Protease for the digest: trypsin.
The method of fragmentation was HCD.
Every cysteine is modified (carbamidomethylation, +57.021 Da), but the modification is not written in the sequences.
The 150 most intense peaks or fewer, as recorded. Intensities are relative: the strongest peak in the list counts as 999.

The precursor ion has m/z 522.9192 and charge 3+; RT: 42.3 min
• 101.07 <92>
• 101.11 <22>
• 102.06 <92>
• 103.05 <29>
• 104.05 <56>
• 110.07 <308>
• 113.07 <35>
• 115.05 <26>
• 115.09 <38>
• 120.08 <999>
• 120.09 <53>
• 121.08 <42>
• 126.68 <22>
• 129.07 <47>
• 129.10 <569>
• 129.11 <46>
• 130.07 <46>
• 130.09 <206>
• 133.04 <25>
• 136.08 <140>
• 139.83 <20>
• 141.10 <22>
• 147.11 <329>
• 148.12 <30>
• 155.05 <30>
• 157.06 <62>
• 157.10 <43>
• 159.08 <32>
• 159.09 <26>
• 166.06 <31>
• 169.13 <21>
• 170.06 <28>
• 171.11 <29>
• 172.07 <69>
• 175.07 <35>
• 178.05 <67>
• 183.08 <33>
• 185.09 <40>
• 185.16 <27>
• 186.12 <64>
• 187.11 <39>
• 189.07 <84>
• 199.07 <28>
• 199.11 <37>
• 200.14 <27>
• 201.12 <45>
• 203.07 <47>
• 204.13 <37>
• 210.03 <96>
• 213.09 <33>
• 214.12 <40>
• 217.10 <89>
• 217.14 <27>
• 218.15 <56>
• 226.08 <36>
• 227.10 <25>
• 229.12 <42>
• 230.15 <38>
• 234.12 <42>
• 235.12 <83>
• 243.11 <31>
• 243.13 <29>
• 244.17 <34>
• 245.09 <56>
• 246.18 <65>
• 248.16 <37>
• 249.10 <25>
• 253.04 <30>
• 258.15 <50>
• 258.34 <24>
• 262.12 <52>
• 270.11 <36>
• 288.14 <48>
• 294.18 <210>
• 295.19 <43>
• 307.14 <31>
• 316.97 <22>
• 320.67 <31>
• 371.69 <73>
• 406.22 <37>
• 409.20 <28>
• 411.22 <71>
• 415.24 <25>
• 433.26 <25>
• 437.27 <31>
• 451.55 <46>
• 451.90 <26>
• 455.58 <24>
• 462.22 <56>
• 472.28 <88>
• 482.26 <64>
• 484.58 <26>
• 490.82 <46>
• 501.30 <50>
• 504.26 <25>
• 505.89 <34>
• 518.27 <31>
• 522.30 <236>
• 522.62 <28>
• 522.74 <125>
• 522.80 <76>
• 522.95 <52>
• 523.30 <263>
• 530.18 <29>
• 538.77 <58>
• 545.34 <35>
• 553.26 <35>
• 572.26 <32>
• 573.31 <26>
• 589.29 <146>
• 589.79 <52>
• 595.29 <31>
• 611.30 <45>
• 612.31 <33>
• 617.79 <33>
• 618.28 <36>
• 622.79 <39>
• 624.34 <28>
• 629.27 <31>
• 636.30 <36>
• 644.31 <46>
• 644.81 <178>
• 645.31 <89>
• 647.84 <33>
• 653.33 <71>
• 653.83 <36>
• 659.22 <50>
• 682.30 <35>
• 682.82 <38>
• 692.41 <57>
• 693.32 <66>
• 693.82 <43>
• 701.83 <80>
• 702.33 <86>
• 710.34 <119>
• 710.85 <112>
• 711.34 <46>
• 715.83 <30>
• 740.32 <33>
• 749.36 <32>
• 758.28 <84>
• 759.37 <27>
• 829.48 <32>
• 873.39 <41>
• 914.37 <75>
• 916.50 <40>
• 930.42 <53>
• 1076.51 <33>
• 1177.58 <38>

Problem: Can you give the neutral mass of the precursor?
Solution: M = (m/z − 1.00728) × 3 = 1565.736 Da.

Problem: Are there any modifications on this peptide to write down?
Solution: Modifications to report: none.

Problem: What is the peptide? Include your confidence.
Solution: FNQTCSHFRIEK
Estimated probability: 99%

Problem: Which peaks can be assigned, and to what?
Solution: 101.07 (imm(Q)); 101.11 (imm(K)); 102.06 (imm(E)); 110.07 (imm(H)); 120.08 (imm(F)); 121.08 (imm(F) isotope); 129.10 (y1-H2O); 130.07 (y2-NH3(2+)); 130.09 (y1-NH3); 133.04 (imm(C(cam))); 147.11 (y1); 148.12 (y1 isotope); 234.12 (a2); 245.09 (b2-NH3); 258.15 (y2-H2O); 262.12 (b2); 415.24 (y6(2+)); 538.77 (y8(2+)); 545.34 (y4); 589.29 (y9(2+)); 589.79 (y9(2+) isotope); 644.31 (y10-H2O(2+)); 644.81 (y10-NH3(2+)); 645.31 (y10-NH3(2+) isotope); 692.41 (y5); 710.34 (y11(2+)); 710.85 (y11(2+) isotope); 829.48 (y6); 916.50 (y7); 1177.58 (y9)

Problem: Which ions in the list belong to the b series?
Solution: b2.